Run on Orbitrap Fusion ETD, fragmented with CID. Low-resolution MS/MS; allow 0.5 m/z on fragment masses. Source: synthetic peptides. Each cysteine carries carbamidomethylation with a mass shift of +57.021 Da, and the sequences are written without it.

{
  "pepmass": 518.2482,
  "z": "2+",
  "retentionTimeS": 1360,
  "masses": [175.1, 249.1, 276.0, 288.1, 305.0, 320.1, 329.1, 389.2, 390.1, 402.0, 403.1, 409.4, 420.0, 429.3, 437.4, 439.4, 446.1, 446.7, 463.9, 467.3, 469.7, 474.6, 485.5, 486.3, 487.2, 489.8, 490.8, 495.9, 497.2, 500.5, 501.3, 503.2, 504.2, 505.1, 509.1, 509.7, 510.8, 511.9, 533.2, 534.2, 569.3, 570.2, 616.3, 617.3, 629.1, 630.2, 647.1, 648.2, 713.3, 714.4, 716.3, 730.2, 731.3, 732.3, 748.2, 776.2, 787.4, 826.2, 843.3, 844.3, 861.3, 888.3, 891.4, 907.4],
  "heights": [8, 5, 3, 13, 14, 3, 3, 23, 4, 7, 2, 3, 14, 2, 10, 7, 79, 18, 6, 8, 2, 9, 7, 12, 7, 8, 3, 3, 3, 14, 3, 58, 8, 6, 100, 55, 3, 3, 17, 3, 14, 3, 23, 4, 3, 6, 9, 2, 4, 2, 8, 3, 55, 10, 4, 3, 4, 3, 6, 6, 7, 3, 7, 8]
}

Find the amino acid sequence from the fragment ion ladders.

Neutral precursor mass: 1034.482 Da, from m/z 518.2482 at charge 2+.

y series, read from the C-terminus, starting from water plus a proton (19.018):
y1 175.1: +156.1 = R
y2 288.1: +113.0 = L/I
y3 389.2: +101.1 = T
y4 503.2: +114.0 = N
y5 616.3: +113.1 = L/I
y6 731.3: +115.0 = D
y7 891.4: +160.1 = C(+57.02)
Last y ion to MH+: 144.1 = possibly G + S

b ladder from the N-terminus, baseline proton = 1.007:
b? 305.0: +304.0 = a stretch that the mass alone does not identify
b? 420.0: +115.0 = D
b? 533.2: +113.2 = L/I
b? 647.1: +113.9 = N
b? 748.2: +101.1 = T
b? 861.3: +113.1 = L/I
(MH+ - H2O) less the final b ion: 156.2 = R

What the steps support is {144.1}CDLNTLR; they leave the rest open. Read L as L or I.

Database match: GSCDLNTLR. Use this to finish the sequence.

144.1 = GS (calculated 144.053)
Its calculated mass is 1034.481 Da, and the precursor gives 1034.482.

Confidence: 0.99
Fragment assignments:
175.1,y1
288.1,y2
305.0,b3
389.2,y3
390.1,y3+i
402.0,b4-H2O
403.1,b4-H2O+i
420.0,b4
437.4,y7-H2O^2
446.1,y7^2
486.3,y4-NH3
503.2,y4
504.2,y4+i
509.1,prec-H2O^2
533.2,b5
534.2,b5+i
616.3,y5
617.3,y5+i
629.1,b6-H2O
630.2,b6-NH3
647.1,b6
648.2,b6+i
713.3,y6-H2O
730.2,b7-H2O
731.3,y6
732.3,y6+i
748.2,b7
843.3,b8-H2O
861.3,b8
891.4,y7